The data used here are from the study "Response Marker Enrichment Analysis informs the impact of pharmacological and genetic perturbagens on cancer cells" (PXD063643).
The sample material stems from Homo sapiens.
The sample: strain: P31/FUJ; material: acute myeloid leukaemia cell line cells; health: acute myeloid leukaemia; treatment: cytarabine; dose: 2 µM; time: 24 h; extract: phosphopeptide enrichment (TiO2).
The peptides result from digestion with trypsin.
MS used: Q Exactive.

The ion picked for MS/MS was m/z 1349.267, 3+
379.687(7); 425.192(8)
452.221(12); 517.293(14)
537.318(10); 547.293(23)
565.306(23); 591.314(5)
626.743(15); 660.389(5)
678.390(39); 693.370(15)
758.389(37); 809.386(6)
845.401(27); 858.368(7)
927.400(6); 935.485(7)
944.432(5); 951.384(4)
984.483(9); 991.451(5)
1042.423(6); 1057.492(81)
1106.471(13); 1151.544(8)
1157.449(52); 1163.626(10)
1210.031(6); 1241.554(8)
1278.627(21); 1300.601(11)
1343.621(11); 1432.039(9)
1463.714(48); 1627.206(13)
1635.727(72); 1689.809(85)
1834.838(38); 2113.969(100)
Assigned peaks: [(693.370, "y(5)+"), (935.485, "y(7)+"), (1163.626, "y(9)+"), (1278.627, "y(10)+"), (1463.714, "y(12)+"), (1689.809, "y(14)+"), (845.401, "y(14)++"), (1106.471, "y(18)++"), (452.221, "b(4)+"), (565.306, "b(5)+"), (678.390, "b(6)+"), (1834.838, "b(16)+"), (944.432, "y(16)-H3PO4++"), (2113.969, "y(18)-H3PO4+"), (1057.492, "y(18)-H3PO4++"), (1635.727, "y(28)-H3PO4++"), (547.293, "b(5)-H2O+"), (660.389, "b(6)-H2O+")]
Assignment: LHNSIIPDVLEEDEDDPES[Phospho]EPEGQDIDELYHFVK
Certainty: fairly confident
Modified residues: phosphorylation on S19; Formula: C173H258N41O69P; Calculated mass: 4044.7678 Da; Bonds covered: 10 of 33; Taxon: Homo sapiens; Measured neutral mass: 4044.779 Da; Stretches of unproven order: L1-S4, P7-D16, P17-E20, P21-E22, G23-Q24, I26-D27, E28-L29, Y30-K34